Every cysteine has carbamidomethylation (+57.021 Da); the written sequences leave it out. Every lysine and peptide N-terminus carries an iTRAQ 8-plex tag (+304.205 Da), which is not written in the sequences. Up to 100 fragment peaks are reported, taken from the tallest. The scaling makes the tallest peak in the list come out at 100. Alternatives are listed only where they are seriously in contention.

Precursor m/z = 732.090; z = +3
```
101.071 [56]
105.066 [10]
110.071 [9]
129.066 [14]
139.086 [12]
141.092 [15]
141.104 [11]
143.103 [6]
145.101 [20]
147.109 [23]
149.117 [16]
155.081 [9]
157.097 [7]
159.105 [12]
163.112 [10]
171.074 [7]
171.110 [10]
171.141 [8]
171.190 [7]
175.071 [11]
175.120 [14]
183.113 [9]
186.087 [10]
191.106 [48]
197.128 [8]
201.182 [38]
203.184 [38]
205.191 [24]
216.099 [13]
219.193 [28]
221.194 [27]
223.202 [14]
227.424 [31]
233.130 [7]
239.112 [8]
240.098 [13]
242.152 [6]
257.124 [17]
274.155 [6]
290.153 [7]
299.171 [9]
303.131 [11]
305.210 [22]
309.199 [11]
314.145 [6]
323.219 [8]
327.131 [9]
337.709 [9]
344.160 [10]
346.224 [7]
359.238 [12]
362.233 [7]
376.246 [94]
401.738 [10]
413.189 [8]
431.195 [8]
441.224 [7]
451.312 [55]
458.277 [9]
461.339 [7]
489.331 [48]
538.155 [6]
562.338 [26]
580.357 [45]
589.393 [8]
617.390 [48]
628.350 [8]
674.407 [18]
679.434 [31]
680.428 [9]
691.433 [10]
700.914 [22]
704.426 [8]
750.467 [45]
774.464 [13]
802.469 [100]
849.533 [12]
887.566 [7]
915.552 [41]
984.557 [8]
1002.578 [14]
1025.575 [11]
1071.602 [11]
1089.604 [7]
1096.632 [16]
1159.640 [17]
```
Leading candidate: ALQGQISSQQVAVEK
Confidence: confident, 99%
Mods: only the fixed ones
Elemental formula: C81[13C]14H164N26[15N]2O30
Intensity explained: 47%
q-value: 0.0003
Protein match: Dystonin (DST, A0A452G6L7)
Location: 4017-4031
Organism: Capra hircus
Neutral mass: 2193.248 Da
Fragment annotation: 451.312 is y1 | 580.357 is y2 | 679.434 is y3 | 750.467 is y4 | 849.533 is y5 | 376.246 is b1 | 489.331 is b2 | 617.390 is b3 | 674.407 is b4 | 802.469 is b5 | 915.552 is b6 | 1002.578 is b7 | 1089.604 is b8 | 562.338 is y2-H2O | 984.557 is b7-H2O | 1071.602 is b8-H2O | 461.339 is a2 | 589.393 is a3 | 299.171 is internal-LQG | 303.131 is internal-SSQ | 314.145 is internal-QGQ | 101.071 is imm. Q | 305.210 is intact tag

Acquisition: The biological material was derived from Capra hircus. Proteins were cut into peptides with trypsin. These spectra were measured on Q Exactive HF.